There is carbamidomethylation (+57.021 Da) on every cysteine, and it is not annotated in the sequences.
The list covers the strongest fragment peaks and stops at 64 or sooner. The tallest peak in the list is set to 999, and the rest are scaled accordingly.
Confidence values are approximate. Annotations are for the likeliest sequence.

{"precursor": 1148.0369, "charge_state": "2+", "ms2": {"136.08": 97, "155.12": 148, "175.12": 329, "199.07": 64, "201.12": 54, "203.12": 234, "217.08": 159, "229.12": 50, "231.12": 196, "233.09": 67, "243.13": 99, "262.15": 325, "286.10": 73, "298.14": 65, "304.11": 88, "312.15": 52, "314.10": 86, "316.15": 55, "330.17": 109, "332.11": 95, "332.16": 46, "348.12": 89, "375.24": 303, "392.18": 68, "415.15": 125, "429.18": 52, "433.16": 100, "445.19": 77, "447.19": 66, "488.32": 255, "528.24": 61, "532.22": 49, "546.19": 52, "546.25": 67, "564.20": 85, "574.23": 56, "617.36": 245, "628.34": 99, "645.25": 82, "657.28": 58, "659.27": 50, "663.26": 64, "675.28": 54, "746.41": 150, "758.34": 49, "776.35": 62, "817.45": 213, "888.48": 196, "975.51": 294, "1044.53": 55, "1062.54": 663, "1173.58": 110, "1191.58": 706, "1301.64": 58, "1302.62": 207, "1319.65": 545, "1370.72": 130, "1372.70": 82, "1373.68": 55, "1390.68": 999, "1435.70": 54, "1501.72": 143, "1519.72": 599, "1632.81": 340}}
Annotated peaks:
* 175.12 = y1
* 262.15 = y2
* 375.24 = y3
* 488.32 = y4
* 617.36 = y5
* 746.41 = y6
* 817.45 = y7
* 888.48 = y8
* 975.51 = y9
* 1062.54 = y10
* 1191.58 = y11
* 1319.65 = y12
* 1390.68 = y13
* 1519.72 = y14
* 1632.81 = y15
* 231.12 = b2
* 332.16 = b3
* 447.19 = b4
* 663.26 = b6
* 776.35 = b7
* 1044.53 = y10-H2O
* 1173.58 = y11-H2O
* 1301.64 = y12-H2O
* 1302.62 = y12-NH3
* 1501.72 = y14-H2O
* 429.18 = b4-H2O
* 758.34 = b7-H2O
* 203.12 = a2
* 199.07 = internal TD-H2O
* 201.12 = internal IS
* 217.08 = internal TD
* 233.09 = internal MT
* 243.13 = internal EL
* 286.10 = internal TDS-H2O
* 304.11 = internal TDS
* 312.15 = internal SEL-H2O
* 314.10 = internal DSE-H2O
* 330.17 = internal SEL
* 332.11 = internal DSE
* 348.12 = internal MTD
* 433.16 = internal TDSE
* 445.19 = internal DSEL
Peptide: VMTDSELEAQESSAAEEIISR (confidence 0.99)
Mods: none | Elemental formula: C93H155N25O40S | Calculated mass: 2294.0584 Da | Backbone bonds with an ion: 18 of 20 | Measured neutral mass: 2294.059 Da

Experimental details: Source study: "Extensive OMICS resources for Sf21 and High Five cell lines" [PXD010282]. Organisms in this study: Spodoptera frugiperda and Trichoplusia ni. Sample details: strain: Sf21; material: cells; extract: tryptic peptides, high pH reversed-phase prefractionated; method: MaxQuant Andromeda peak list, HCD FTMS. The proteins were cleaved with trypsin. Processing: isotope clusters collapsed and converted to charge 1; other peaks left as measured.